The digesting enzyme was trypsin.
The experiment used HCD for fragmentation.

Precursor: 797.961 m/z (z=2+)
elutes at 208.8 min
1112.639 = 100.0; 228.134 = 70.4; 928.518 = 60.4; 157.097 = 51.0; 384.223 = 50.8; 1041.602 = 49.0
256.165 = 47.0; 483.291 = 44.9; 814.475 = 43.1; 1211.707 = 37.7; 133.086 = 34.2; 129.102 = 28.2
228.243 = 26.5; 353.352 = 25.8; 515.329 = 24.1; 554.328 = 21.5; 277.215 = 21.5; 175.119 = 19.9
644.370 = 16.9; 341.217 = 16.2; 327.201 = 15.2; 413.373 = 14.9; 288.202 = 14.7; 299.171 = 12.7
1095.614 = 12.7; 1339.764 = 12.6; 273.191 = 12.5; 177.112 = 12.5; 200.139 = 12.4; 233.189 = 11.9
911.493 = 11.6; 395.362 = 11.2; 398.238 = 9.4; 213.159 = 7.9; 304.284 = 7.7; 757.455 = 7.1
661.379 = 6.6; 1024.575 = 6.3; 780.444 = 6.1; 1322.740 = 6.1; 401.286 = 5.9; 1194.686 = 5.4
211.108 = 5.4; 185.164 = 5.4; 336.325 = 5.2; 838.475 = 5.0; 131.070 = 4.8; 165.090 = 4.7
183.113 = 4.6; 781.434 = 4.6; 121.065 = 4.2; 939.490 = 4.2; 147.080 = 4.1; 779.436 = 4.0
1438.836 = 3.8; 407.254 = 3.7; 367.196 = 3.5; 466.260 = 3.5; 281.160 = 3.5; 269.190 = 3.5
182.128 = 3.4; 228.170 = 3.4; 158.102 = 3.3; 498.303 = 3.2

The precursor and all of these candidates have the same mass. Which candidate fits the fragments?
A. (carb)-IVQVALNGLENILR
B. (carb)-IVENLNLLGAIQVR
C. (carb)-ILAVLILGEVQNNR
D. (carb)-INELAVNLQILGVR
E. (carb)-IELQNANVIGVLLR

Answer: A

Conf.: almost certain
Peak assignments: 129.102 (a1+), 157.097 (b1+), 158.102 (b1+ isotope), 175.119 (y1+), 200.139 (int. VQ-CO), 228.134 (int. VQ), 228.170 (a2+), 256.165 (b2+), 288.202 (y2+), 299.171 (int. QVA), 327.201 (int. VQV), 341.217 (int. NIL), 367.196 (b3-NH3+), 384.223 (b3+), 398.238 (int. VQVA), 401.286 (y3+), 466.260 (b4-NH3+), 483.291 (b4+), 498.303 (y4-NH3+), 515.329 (y4+), 554.328 (b5+), 644.370 (y5+), 661.379 (y12-H2O++), 757.455 (y6+), 814.475 (y7+), 838.475 (b8+), 911.493 (y8-NH3+), 928.518 (y8+), 1024.575 (y9-NH3+), 1041.602 (y9+), 1095.614 (y10-NH3+), 1112.639 (y10+), 1194.686 (y11-NH3+), 1211.707 (y11+), 1322.740 (y12-NH3+), 1339.764 (y12+), 1438.836 (y13+)